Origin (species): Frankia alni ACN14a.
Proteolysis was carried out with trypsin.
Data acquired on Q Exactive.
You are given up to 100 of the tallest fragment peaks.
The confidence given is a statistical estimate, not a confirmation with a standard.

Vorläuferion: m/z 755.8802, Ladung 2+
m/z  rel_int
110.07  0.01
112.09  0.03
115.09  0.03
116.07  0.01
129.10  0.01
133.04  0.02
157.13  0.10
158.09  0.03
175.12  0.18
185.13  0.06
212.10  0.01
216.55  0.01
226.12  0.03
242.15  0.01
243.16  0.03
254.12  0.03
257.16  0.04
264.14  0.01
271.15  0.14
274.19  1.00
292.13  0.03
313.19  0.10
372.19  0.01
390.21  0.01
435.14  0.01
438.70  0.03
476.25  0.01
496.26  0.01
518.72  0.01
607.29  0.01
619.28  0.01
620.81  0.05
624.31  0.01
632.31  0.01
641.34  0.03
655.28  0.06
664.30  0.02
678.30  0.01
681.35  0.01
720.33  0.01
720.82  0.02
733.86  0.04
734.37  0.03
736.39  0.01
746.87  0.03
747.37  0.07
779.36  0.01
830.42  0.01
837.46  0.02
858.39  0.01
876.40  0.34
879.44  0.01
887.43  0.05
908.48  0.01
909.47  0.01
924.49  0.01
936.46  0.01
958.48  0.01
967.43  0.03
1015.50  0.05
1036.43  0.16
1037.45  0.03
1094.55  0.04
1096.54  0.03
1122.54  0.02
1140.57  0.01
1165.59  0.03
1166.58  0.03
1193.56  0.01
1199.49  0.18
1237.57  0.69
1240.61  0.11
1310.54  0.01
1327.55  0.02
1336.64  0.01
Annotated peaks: 175.12 [y1 +R], 274.19 [y2 +V], 632.31 [y5 +GWD], 830.42 [y7 +PT], 887.43 [y8 +G], 958.48 [y9 +A], 1015.50 [y10 +G], 1240.61 [y12 +PQ], 620.81 [y12++], 271.15 [b3 +GGR], 496.26 [b5 +PQ], 624.31 [b7 +GA], 681.35 [b8 +G], 879.44 [b10 +PT], 936.46 [b11 +G], 1122.54 [b12 +W], 1237.57 [b13 +D], 619.28 [b13++], 1336.64 [b14 +V], 158.09 [y1-NH3], 257.16 [y2-NH3], 372.19 [y3-NH3], 254.12 [b3-NH3], 607.29 [b7-NH3], 243.16 [a3], 1094.55 [a12], 746.87 [prec-H2O++], 747.37 [prec-NH3++], 226.12 [internal PQ], 112.09 [imm. R-NH3]
Peptide candidates:
1) GGRPQGAGPTGWDVR	99%
Calculated mass: 1509.7437 Da
Error: +1.4 ppm
Share of listed intensity explained: 62%
Backbone bonds with an ion: 10 of 14
Organism: Frankia alni
Measured neutral mass: 1509.746 Da
Residues whose order the peaks leave open: G1-R3, P4-Q5, P9-T10